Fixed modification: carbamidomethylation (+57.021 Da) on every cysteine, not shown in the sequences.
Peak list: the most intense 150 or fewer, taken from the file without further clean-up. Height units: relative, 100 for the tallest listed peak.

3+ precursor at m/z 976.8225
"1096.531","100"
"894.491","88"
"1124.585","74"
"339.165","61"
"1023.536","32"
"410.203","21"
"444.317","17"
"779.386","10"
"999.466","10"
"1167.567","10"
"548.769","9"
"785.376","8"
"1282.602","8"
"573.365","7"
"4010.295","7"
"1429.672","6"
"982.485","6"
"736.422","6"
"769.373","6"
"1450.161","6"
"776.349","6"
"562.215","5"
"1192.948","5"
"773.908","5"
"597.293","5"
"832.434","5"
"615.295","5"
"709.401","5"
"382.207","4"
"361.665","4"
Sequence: VEEGTVATVGQTIITFDAPGYEDLQFK (0.90)
Formula: C132H202N30O45; Precursor mass error: +0.6 ppm; Explained intensity: 32%; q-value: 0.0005; Measured neutral mass: 2927.446 Da; Residues whose order the peaks leave open: V1-V6, A7-T15, G20-Y21, E22-K27
Fragment ions:
- 548.769: y9^2
- 562.215: internal-PGYED
- 597.293: b6-H2O
- 615.295: b6
- 769.373: b8-H2O
- 779.386: y6
- 999.466: y8
- 1096.531: y9
- 1167.567: y10
- 1282.602: y11
- 1429.672: y12

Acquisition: Sample conditions: organism: Bacillus sp. Enzyme: trypsin.